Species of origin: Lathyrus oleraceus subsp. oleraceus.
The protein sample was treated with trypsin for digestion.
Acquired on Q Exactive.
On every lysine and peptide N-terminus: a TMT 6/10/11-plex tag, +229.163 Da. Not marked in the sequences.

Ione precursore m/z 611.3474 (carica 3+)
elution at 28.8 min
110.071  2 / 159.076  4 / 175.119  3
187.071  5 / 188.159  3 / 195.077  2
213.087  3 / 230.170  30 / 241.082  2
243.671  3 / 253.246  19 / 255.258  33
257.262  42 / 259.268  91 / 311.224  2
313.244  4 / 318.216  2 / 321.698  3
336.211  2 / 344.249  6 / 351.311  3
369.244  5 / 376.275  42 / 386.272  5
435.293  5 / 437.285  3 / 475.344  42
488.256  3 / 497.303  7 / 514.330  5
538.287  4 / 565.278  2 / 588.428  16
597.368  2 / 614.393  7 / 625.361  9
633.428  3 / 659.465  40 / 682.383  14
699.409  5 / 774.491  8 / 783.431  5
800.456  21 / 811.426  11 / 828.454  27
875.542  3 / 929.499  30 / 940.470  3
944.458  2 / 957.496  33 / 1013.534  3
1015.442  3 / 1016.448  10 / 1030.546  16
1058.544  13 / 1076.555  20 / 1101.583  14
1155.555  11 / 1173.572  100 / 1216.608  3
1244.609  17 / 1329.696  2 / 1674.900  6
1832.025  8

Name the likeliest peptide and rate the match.
1. RQQGEETDAIVK | almost certain, 99%

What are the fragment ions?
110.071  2 ? / 159.076  4 int(GE-CO) / 175.119  3 ?
187.071  5 int(GE) / 188.159  3 ? / 195.077  2 ?
213.087  3 ? / 230.170  30 intact tag / 241.082  2 ?
243.671  3 ? / 253.246  19 ? / 255.258  33 ?
257.262  42 ? / 259.268  91 ? / 311.224  2 ?
313.244  4 ? / 318.216  2 ? / 321.698  3 b_3++
336.211  2 ? / 344.249  6 ? / 351.311  3 ?
369.244  5 ? / 376.275  42 y_1+ / 386.272  5 b_1+
435.293  5 ? / 437.285  3 ? / 475.344  42 y_2+
488.256  3 ? / 497.303  7 b_2-NH3+ / 514.330  5 b_2+
538.287  4 ? / 565.278  2 ? / 588.428  16 y_3+
597.368  2 ? / 614.393  7 a_3+ / 625.361  9 b_3-NH3+
633.428  3 ? / 659.465  40 y_4+ / 682.383  14 b_4-NH3+
699.409  5 b_4+ / 774.491  8 y_5+ / 783.431  5 ?
800.456  21 a_5+ / 811.426  11 b_5-NH3+ / 828.454  27 b_5+
875.542  3 y_6+ / 929.499  30 a_6+ / 940.470  3 b_6-NH3+
944.458  2 ? / 957.496  33 b_6+ / 1013.534  3 ?
1015.442  3 ? / 1016.448  10 ? / 1030.546  16 a_7+
1058.544  13 b_7+ / 1076.555  20 ? / 1101.583  14 ?
1155.555  11 b_8-H2O+ / 1173.572  100 b_8+ / 1216.608  3 a_9+
1244.609  17 b_9+ / 1329.696  2 ? / 1674.900  6 ?
1832.025  8 prec+

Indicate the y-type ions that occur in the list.
y1, y2, y3, y4, y5 and y6.